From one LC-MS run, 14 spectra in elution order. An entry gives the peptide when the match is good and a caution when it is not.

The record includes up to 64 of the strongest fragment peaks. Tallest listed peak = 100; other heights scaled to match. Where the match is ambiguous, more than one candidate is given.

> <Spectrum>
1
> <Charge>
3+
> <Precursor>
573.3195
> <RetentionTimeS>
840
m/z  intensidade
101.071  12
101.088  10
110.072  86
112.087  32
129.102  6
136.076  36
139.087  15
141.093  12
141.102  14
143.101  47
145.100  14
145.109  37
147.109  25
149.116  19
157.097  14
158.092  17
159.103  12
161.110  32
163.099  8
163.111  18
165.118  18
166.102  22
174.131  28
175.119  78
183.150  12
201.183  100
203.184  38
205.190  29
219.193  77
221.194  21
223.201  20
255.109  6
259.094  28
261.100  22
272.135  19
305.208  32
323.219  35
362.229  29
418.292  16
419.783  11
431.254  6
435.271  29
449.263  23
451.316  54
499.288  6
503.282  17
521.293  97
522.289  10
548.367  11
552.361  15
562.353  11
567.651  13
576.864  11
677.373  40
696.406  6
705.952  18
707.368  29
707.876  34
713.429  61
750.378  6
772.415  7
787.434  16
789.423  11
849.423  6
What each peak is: 112.09 (immonium R-NH3) | 158.09 (y1-NH3) | 175.12 (y1) | 272.14 (y2-NH3) | 362.23 (b1) | 431.25 (b2-H2O) | 435.27 (y7 2+) | 449.26 (b2) | 521.29 (y9 2+) | 562.35 (b3) | 567.65 (precursor-NH3 3+) | 677.37 (b4) | 696.41 (y6-NH3) | 713.43 (y6) | 772.42 (b12 2+) | 849.42 (b6)
Proposed peptide: (+304.21)-GSIN(+0.98)GDRPLTINR
Match probability: 99%
Other candidates: none found

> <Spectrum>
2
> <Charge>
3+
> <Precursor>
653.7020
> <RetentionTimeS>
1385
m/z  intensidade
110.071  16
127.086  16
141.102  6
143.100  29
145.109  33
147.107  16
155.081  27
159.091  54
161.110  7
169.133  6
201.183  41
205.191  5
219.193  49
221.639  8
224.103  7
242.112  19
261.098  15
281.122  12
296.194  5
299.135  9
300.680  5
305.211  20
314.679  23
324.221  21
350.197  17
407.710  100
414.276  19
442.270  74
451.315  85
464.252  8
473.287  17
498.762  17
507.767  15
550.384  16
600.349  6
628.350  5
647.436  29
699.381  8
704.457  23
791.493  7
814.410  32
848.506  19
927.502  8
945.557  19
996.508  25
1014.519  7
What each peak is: 110.07 (immonium H) | 127.09 (int PG-CO) | 155.08 (int PG) | 159.09 (immonium W) | 221.64 (b1 2+) | 224.10 (int SPG-H2O) | 242.11 (int SPG) | 299.14 (int PGSG) | 305.21 (whole tag) | 314.68 (b2 2+) | 324.22 (y3 2+) | 350.20 (b3 2+) | 407.71 (b4 2+) | 414.28 (a1) | 442.27 (b1) | 451.32 (y1) | 464.25 (b5 2+) | 473.29 (y7 2+) | 498.76 (b6-H2O 2+) | 507.77 (b6 2+) | 550.38 (y2) | 600.35 (a2) | 628.35 (b2) | 647.44 (y3) | 699.38 (b3) | 704.46 (y4) | 791.49 (y5) | 814.41 (b4) | 848.51 (y6) | 927.50 (b5) | 945.56 (y7) | 996.51 (b6-H2O) | 1014.52 (b6)
Proposed peptide: (+304.21)-HWADLSPGSGPVK(+304.21)
Match probability: 99%
Other candidates: none found

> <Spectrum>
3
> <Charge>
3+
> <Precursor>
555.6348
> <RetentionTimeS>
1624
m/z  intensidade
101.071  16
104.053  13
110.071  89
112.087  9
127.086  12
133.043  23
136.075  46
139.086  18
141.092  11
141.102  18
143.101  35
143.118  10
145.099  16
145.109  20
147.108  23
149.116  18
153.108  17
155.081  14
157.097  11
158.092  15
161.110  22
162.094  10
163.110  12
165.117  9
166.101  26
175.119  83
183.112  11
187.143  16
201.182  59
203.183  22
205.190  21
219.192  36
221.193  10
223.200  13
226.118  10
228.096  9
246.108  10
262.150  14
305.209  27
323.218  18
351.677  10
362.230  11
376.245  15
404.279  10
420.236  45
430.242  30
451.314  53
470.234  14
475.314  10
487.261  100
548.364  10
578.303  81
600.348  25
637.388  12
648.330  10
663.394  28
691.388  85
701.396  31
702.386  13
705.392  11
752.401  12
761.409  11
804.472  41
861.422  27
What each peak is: 112.09 (immonium R-NH3) | 133.04 (immonium C(cam)) | 158.09 (y1-NH3) | 175.12 (y1) | 226.12 (int GPA) | 262.15 (y2) | 420.24 (b1) | 430.24 (y4) | 470.23 (y5-NH3) | 487.26 (y5) | 578.30 (b3) | 600.35 (y6) | 663.39 (a4) | 691.39 (b4) | 701.40 (y7) | 804.47 (b5) | 861.42 (y8)
Proposed peptide: (+304.21)-N(+0.98)TGIIC(+57.02)TIGPASR
Match probability: 99%
Other candidates: none found

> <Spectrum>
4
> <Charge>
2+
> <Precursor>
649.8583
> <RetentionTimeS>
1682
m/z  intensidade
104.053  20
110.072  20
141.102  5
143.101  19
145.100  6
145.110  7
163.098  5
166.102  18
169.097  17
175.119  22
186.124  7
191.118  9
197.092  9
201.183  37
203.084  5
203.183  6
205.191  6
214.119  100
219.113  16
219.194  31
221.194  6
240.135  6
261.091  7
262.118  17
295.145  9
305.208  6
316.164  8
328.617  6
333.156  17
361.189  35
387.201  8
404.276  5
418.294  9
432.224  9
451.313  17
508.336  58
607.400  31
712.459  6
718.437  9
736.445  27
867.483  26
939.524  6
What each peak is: 104.05 (immonium M) | 186.12 (a2) | 191.12 (int FA-CO) | 197.09 (b2-NH3) | 203.08 (int AM) | 214.12 (b2) | 219.11 (int FA) | 261.09 (int ME) | 262.12 (int NF) | 333.16 (int NFA) | 361.19 (b3) | 432.22 (b4) | 451.31 (y1) | 508.34 (y2) | 607.40 (y3) | 718.44 (y4-H2O) | 736.45 (y4) | 867.48 (y5)
Proposed peptide: VNFAMEVGK(+304.21)
Match probability: 99%
Other candidates: none found

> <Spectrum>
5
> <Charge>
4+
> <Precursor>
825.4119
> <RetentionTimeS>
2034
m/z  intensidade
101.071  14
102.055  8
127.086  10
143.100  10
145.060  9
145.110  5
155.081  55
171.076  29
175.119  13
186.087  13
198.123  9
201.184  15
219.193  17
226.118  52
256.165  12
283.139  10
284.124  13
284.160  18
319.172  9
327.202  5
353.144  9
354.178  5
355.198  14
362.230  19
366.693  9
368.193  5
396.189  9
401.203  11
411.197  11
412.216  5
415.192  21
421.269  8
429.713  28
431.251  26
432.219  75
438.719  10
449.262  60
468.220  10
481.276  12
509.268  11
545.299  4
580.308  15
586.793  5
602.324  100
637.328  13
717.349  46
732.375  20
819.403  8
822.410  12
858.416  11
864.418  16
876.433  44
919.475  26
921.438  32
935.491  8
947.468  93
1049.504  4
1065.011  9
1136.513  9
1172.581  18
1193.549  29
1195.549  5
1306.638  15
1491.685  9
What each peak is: no ion series assigned
Proposed peptide: unidentified

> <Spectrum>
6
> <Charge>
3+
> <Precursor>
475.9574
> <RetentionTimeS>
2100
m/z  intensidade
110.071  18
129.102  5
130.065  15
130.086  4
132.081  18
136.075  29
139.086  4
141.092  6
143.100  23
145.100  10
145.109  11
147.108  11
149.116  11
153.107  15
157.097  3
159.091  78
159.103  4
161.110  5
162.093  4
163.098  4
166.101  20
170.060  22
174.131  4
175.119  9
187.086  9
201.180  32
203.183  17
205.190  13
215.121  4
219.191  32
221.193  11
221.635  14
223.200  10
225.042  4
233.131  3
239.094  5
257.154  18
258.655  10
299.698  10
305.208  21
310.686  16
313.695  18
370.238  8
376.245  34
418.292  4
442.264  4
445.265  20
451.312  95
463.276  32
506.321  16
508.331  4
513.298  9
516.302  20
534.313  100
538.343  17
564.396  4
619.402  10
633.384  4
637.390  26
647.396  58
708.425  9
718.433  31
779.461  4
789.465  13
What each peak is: 159.09 (immonium W) | 305.21 (whole tag) | 310.69 (y2-NH3 2+) | 376.25 (b1) | 445.27 (b2-H2O) | 451.31 (y1) | 463.28 (b2) | 506.32 (a3) | 516.30 (b3-H2O) | 534.31 (b3) | 619.40 (a4) | 637.39 (y2) | 647.40 (b4) | 708.43 (y3) | 718.43 (b5) | 779.46 (y4) | 789.47 (b6)
Proposed peptide: (+304.21)-ASALAAWK(+304.21)
Match probability: 90%
Other candidates: none found

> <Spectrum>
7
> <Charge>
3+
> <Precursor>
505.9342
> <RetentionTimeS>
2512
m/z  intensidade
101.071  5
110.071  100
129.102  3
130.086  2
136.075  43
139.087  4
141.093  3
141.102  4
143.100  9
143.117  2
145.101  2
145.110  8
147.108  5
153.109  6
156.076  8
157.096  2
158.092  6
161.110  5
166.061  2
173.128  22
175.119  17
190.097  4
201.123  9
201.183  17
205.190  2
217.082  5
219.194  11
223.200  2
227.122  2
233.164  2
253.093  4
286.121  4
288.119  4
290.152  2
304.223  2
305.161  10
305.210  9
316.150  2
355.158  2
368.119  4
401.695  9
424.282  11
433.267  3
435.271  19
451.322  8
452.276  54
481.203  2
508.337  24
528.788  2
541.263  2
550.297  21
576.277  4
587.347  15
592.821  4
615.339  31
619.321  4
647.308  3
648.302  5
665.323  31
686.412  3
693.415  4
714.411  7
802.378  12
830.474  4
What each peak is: 110.07 (immonium H) | 136.08 (immonium Y) | 158.09 (y1-NH3) | 175.12 (y1) | 253.09 (int HN(+0.98)) | 305.16 (y2-NH3) | 305.21 (whole tag) | 368.12 (int HN(+0.98)D) | 401.70 (y6 2+) | 424.28 (a1) | 435.27 (y3) | 452.28 (b1) | 481.20 (int HN(+0.98)DI) | 541.26 (b6 2+) | 550.30 (y4) | 587.35 (a2) | 615.34 (b2) | 647.31 (y5-H2O) | 648.30 (y5-NH3) | 665.32 (y5) | 686.41 (a3) | 714.41 (b3) | 802.38 (y6)
Proposed peptide: (+304.21)-FYVHN(+0.98)DIFR
Match probability: 99%
Other candidates: none found

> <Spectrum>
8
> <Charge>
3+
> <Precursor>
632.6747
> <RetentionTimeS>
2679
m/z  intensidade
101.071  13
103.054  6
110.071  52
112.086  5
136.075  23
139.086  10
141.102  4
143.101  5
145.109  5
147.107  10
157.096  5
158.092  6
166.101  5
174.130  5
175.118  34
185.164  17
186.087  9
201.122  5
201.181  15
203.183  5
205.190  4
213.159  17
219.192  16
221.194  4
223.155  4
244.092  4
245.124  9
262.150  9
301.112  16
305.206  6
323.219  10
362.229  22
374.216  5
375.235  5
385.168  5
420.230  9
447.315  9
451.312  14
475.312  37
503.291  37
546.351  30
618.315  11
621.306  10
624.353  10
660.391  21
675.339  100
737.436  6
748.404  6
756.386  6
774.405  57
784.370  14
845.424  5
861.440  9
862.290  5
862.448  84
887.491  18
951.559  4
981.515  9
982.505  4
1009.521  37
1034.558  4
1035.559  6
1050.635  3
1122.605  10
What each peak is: 101.07 (immonium Q) | 112.09 (immonium R-NH3) | 157.10 (int VG) | 158.09 (y1-NH3) | 175.12 (y1) | 185.16 (int LV-CO) | 186.09 (int AN) | 201.12 (int LS) | 213.16 (int LV) | 244.09 (int N(+0.98)Q) | 245.12 (y2-NH3) | 262.15 (y2) | 301.11 (int GN(+0.98)Q) | 362.23 (b1) | 375.24 (y3) | 447.32 (a2) | 475.31 (b2) | 503.29 (y4) | 546.35 (b3) | 618.32 (y5) | 660.39 (b4) | 675.34 (y6) | 756.39 (y7-H2O) | 774.41 (y7) | 845.42 (b6-NH3) | 862.45 (b6) | 887.49 (y8) | 1009.52 (b7) | 1034.56 (y9) | 1122.61 (b8)
Proposed peptide: (+304.21)-GLANSDFLVGN(+0.98)QLSR
Match probability: 98%
Other candidates: none found

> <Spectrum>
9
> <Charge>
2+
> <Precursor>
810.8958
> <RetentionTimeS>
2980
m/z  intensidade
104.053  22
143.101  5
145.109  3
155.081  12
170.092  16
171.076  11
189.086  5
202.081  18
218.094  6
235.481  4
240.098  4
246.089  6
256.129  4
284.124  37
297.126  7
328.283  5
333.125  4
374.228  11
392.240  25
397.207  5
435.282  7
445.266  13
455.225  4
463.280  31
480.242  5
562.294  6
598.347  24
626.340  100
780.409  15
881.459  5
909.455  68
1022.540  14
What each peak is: 104.05 (immonium M) | 155.08 (int PG) | 171.08 (int TS-H2O) | 189.09 (int TS) | 202.08 (int SN) | 218.09 (int NM-CO) | 246.09 (int NM) | 284.12 (int PGE) | 297.13 (y2) | 392.24 (b1) | 397.21 (int PGEI) | 435.28 (a2) | 445.27 (b2-H2O) | 463.28 (b2) | 598.35 (a3) | 626.34 (b3) | 780.41 (b5) | 881.46 (a6) | 909.46 (b6) | 1022.54 (b7)
Proposed peptide: (+304.21)-SAYPGEITSNMF
Match probability: 99%
Other candidates: none found

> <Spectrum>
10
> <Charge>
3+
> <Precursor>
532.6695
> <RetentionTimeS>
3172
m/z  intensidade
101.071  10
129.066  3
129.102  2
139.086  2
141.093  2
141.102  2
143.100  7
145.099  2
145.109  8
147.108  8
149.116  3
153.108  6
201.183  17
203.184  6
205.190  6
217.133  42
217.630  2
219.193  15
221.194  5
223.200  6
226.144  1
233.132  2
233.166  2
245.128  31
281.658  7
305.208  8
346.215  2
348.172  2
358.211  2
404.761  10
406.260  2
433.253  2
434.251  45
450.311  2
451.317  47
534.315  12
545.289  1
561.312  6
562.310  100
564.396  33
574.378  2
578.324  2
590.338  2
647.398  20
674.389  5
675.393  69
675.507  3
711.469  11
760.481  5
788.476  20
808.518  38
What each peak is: 101.07 (immonium Q) | 305.21 (whole tag) | 406.26 (a1) | 434.25 (b1) | 451.32 (y1) | 534.32 (a2) | 562.31 (b2) | 564.40 (y2) | 647.40 (a3) | 675.39 (b3) | 760.48 (a4) | 788.48 (b4)
Proposed peptide: (+304.21)-EQLLELLK(+304.21) selected as M+2
Match probability: 90%
Other candidates: none found

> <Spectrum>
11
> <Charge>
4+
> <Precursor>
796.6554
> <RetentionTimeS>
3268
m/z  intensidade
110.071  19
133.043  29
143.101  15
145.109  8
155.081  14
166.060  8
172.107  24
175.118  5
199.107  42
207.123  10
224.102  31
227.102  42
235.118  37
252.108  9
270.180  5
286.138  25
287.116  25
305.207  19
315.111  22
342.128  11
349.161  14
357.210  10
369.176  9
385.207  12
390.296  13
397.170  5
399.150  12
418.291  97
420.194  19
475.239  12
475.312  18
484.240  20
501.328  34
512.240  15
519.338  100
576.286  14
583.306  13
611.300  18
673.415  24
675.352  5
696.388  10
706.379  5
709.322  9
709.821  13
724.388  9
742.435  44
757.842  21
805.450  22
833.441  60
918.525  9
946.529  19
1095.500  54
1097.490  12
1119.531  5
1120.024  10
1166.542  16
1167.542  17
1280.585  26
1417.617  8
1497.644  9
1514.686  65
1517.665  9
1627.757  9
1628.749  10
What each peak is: 110.07 (immonium H) | 133.04 (immonium C(cam)) | 155.08 (int PG) | 175.12 (y1) | 199.11 (int TP) | 207.12 (int PH-CO) | 227.10 (int PE) | 235.12 (int PH) | 252.11 (int HN) | 270.18 (int GLV) | 286.14 (int N(+0.98)GL) | 315.11 (int PGC(+57.02)) | 342.13 (int PEN(+0.98)) | 349.16 (int PHN) | 385.21 (int N(+0.98)GLV) | 390.30 (a1) | 399.15 (int PEN(+0.98)G) | 418.29 (b1) | 420.19 (int PHNA) | 475.24 (y4) | 501.33 (b2-H2O) | 519.34 (b2) | 576.29 (y5) | 611.30 (int PEN(+0.98)GLV) | 673.42 (b4) | 675.35 (y6) | 709.32 (y12 2+) | 709.82 (y12 2+ isotope) | 757.84 (y13 2+) | 805.45 (a5) | 833.44 (b5) | 946.53 (b6) | 1095.50 (y9) | 1119.53 (y20 2+) | 1120.02 (y20 2+ isotope) | 1166.54 (y10) | 1167.54 (y10 isotope) | 1280.59 (y11) | 1417.62 (y12) | 1497.64 (y13-NH3) | 1514.69 (y13) | 1627.76 (y14) | 1628.75 (y14 isotope)
Proposed peptide: (+304.21)-ITPGC(+57.02)LPEN(+0.98)GLVLPHNAPC(+57.02)YVTGWGR
Match probability: 90%
Other candidates: none found

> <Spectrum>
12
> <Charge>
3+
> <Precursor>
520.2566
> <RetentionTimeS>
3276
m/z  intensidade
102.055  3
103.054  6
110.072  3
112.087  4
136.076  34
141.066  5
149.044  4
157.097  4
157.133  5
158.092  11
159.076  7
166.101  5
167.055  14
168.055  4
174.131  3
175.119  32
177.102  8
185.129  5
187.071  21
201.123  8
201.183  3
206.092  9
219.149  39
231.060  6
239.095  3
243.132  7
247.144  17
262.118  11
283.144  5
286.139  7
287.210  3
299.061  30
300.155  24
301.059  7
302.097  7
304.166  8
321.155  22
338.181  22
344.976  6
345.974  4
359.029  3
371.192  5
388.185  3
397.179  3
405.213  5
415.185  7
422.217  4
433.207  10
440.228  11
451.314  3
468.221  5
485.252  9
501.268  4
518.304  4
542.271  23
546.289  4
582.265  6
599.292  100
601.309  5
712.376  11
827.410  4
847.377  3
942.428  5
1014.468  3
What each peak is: 102.06 (immonium E) | 112.09 (immonium R-NH3) | 136.08 (immonium Y) | 157.10 (int VG) | 157.13 (int LA-CO) | 158.09 (y1-NH3) | 159.08 (int GE-CO) | 175.12 (y1) | 185.13 (int LA) | 187.07 (int GE) | 219.15 (a2) | 231.06 (int DD) | 243.13 (y3 2+) | 247.14 (b2) | 262.12 (int GGF) | 286.14 (int VGE) | 300.16 (int GEL) | 302.10 (int ADD) | 304.17 (b3) | 321.16 (y2-NH3) | 338.18 (y2) | 371.19 (int GELA) | 405.21 (a4) | 415.19 (int LADD) | 433.21 (b4) | 468.22 (y3-NH3) | 485.25 (y3) | 542.27 (y4) | 546.29 (b5) | 582.27 (y5-NH3) | 599.29 (y5) | 712.38 (y6) | 827.41 (y7) | 847.38 (b8) | 942.43 (y8)
Proposed peptide: FVGELADDLGGFYR
Match probability: 99%
Other candidates: none found

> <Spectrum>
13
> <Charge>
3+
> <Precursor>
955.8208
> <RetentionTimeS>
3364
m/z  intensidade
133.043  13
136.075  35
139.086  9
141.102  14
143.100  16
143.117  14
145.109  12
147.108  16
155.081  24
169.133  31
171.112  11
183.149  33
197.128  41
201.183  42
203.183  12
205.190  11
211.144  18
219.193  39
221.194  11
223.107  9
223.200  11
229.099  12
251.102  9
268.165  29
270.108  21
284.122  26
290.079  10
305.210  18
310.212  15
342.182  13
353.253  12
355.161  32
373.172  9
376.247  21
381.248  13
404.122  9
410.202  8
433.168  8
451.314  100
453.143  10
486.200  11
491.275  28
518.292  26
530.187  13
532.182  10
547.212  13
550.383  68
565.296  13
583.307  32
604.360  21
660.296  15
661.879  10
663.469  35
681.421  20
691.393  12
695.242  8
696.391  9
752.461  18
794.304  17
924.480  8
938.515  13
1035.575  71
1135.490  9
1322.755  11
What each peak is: 133.04 (immonium C(cam)) | 136.08 (immonium Y) | 268.17 (int PIG) | 284.12 (int PGE) | 305.21 (whole tag) | 342.18 (int PML) | 355.16 (int PGEA) | 373.17 (int GLSD) | 381.25 (int LPIG) | 404.12 (int C(+57.02)EN) | 451.31 (y1) | 453.14 (int YC(+57.02)E) | 486.20 (int PGEAM) | 518.29 (y7 2+) | 532.18 (int C(+57.02)ENQ) | 550.38 (y2) | 583.31 (int PIGLSD) | 681.42 (y3) | 752.46 (y4) | 794.30 (b6) | 938.52 (y6) | 1035.58 (y7) | 1135.49 (b9)
Proposed peptide: VYC(+57.02)ENQPMLPIGLSDIPGEAMVK(+304.21)
Match probability: 90%
Other candidates: none found

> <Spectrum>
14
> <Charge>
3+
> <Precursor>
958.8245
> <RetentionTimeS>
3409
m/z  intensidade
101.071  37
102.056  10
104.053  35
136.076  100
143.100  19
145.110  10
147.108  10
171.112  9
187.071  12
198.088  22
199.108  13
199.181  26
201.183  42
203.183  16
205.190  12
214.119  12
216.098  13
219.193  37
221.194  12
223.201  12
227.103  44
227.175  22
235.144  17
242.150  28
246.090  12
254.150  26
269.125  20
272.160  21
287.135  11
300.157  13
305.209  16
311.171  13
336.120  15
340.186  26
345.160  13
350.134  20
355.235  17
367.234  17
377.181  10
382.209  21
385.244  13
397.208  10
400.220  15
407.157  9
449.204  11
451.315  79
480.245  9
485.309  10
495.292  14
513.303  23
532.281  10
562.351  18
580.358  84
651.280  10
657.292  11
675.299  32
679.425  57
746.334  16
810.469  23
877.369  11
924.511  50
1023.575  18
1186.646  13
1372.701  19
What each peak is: 101.07 (immonium Q) | 102.06 (immonium E) | 104.05 (immonium M) | 136.08 (immonium Y) | 171.11 (int IG) | 187.07 (int DA) | 198.09 (int QS-H2O) | 199.11 (int PE-CO) | 199.18 (a2) | 214.12 (int VN) | 216.10 (int QS) | 227.10 (int PE) | 227.18 (b2) | 242.15 (int LQ) | 246.09 (int NM) | 269.13 (int QSA-H2O) | 287.14 (int QSA) | 300.16 (int EIG) | 336.12 (int GYD) | 340.19 (int PEI) | 345.16 (int VNM) | 350.13 (int YDA) | 355.24 (b3) | 377.18 (int YVN) | 397.21 (int PEIG) | 400.22 (int LQSA) | 407.16 (int GYDA) | 449.20 (int IGYD) | 451.32 (y1) | 485.31 (a5) | 495.29 (b5-H2O) | 513.30 (b5) | 562.35 (y2-H2O) | 580.36 (y2) | 675.30 (int PEIGYD) | 679.43 (y3) | 810.47 (y4) | 924.51 (y5) | 1023.58 (y6) | 1186.65 (y7) | 1372.70 (y9)
Proposed peptide: ILQSAPEIGYDAMLGEYVNMVEK(+304.21)
Match probability: 99%
Other candidates: none found

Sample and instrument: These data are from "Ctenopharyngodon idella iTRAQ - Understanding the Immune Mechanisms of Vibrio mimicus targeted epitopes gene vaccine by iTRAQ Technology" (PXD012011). Sample organism: Ctenopharyngodon idella. Proteolytic enzyme: trypsin. Run on Q Exactive.